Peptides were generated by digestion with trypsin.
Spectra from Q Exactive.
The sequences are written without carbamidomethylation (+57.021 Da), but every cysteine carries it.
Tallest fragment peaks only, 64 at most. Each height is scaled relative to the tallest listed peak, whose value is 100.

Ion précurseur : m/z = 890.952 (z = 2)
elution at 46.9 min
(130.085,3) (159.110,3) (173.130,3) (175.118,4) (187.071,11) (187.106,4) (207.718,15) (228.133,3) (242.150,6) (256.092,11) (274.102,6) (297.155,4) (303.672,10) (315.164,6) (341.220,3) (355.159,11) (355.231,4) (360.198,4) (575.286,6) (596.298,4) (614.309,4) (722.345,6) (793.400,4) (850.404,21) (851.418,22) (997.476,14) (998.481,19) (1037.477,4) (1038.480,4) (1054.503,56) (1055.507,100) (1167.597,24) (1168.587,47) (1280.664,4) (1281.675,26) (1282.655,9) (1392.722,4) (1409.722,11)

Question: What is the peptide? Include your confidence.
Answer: GESVQLIGFGAFSQGQR
Certainty: 99%
Lower-ranked matches: -

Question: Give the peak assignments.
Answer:
  175.118 y1
  360.198 y3
  575.286 y5
  722.345 y6
  793.400 y7
  850.404 y8
  997.476 y9
  1054.503 y10
  1167.597 y11
  1280.664 y12
  187.071 b2
  274.102 b3
  614.309 b6
  1037.477 y10-NH3
  256.092 b3-H2O
  355.159 b4-H2O
  596.298 b6-H2O
  297.155 SVQ-H2O internal
  315.164 SVQ internal
  355.231 QLI internal
  1038.480 y10-NH3 13C

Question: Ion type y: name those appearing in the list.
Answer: y1, y3, y5, y6, y7, y8, y9, y10, y11 and y12.

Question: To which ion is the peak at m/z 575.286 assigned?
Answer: The annotation at m/z 575.286 is y5, which stands for the last 5 residues (SQGQR), charge 1+.